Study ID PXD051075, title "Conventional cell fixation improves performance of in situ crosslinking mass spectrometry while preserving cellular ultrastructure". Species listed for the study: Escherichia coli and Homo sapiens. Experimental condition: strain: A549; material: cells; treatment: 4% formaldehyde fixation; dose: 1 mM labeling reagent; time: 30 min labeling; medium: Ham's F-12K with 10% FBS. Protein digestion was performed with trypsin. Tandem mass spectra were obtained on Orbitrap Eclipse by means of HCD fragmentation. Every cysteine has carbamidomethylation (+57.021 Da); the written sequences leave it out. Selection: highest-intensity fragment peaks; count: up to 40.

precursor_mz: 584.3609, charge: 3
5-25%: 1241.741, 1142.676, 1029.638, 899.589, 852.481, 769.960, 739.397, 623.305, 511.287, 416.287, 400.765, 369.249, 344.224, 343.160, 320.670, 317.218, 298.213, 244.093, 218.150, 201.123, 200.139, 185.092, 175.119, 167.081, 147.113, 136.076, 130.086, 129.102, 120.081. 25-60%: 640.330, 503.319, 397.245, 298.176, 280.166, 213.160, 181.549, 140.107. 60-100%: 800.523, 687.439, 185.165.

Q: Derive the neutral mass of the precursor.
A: The calculation (m/z − 1.00728) × 3 returns 1750.061 Da.

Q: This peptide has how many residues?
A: Its length is 16 residues.

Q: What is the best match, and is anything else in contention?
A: VLPSIVNEVLK[Propionyl]SVVAK 90%

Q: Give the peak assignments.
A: {"129.102": "y1-18", "130.086": "y1-17", "147.113": "y1", "167.081": "int. PS-18", "185.092": "int. PS", "185.165": "a2", "200.139": "y2-18", "201.123": "y2-17", "213.160": "b2", "218.150": "y2", "244.093": "int. NE", "280.166": "int. LPS-18", "298.176": "int. LPS", "298.213": "int. LK[Propionyl]", "317.218": "y3", "343.160": "int. VNE", "344.224": "y6^2+", "369.249": "a4", "397.245": "b4", "400.765": "y7^2+", "416.287": "y4", "503.319": "y5", "511.287": "int. PSIVN", "640.330": "int. PSIVNE", "687.439": "y6", "769.960": "y14^2+", "800.523": "y7", "852.481": "b8", "899.589": "y8", "1142.676": "y10", "1241.741": "y11"}

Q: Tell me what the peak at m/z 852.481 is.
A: m/z 852.481 is identified as b8, representing the first 8 residues (VLPSIVNE), charge 1+.

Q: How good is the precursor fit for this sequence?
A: With a calculated m/z of 584.3608, the error comes to +0.3 ppm.